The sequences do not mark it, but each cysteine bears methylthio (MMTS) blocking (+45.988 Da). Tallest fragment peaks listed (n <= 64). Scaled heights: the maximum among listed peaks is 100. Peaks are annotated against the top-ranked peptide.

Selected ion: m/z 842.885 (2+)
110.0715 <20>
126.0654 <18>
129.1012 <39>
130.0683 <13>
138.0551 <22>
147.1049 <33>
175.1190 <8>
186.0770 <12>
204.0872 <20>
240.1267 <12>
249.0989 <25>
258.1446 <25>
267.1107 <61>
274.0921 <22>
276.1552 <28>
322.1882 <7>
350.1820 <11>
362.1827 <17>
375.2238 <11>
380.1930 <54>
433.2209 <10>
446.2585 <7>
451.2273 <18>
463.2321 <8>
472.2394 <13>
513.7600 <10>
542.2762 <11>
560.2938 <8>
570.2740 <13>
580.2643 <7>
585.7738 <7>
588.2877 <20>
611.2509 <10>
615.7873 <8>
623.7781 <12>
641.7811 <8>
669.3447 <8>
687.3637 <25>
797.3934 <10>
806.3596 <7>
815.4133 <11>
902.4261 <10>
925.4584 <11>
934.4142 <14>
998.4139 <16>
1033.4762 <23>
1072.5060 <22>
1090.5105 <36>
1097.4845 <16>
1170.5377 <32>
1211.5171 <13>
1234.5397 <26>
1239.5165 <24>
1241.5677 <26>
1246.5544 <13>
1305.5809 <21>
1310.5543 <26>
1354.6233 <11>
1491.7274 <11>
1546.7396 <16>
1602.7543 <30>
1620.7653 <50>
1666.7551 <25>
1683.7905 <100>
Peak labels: -
ID: no peptide assigned
Measured neutral mass: 1683.755 Da

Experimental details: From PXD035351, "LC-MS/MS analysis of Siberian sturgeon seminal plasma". The sample was taken from Acipenser baerii. Sample details: material: seminal plasma; treatment: LH-RH injection. The protease used was trypsin. Instrument of acquisition: Orbitrap Exploris 480.